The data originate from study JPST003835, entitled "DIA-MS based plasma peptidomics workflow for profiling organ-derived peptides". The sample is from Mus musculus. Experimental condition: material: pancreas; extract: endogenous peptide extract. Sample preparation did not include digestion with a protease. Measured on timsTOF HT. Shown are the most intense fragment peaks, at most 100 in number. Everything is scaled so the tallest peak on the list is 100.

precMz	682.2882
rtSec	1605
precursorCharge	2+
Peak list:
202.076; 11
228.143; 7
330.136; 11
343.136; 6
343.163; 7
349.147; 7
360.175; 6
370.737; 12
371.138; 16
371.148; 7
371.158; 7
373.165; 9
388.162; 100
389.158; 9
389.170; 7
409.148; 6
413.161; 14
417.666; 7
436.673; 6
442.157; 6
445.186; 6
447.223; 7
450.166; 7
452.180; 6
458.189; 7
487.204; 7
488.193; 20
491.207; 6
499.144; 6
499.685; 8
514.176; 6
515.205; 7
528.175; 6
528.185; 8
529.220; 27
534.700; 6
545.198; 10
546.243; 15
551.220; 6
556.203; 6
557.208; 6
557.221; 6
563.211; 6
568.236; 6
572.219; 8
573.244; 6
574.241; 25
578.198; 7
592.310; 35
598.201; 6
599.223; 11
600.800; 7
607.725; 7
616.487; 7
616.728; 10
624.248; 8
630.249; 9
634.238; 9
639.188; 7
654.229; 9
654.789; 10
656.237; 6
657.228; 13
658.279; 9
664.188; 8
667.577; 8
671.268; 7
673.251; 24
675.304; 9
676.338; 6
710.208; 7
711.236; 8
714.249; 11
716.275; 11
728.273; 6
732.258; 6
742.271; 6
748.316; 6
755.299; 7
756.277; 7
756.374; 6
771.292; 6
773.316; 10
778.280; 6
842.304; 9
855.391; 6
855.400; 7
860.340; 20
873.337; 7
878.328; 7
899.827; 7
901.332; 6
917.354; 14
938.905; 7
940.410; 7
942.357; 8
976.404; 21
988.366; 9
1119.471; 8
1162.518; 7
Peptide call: SNWWDNNSNQV (probable, 90%)
PTMs: none
Theoretical neutral mass: 1362.5589 Da
Precursor error: +2.2 ppm
Matched intensity: 26%
Backbone bonds with an ion: 4 of 10
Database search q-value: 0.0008
Observed mass: 1362.562 Da
Peak annotations: y4 = 447.223; y6 = 675.304; y8 = 976.404; b3 = 388.162; b4 = 574.241; b7 = 917.354; y3-NH3 = 343.163; y6-NH3 = 658.279; y7-NH3 = 773.316; b3-NH3 = 371.138; b4-NH3 = 557.208; a4 = 546.243; internal-WWD = 488.193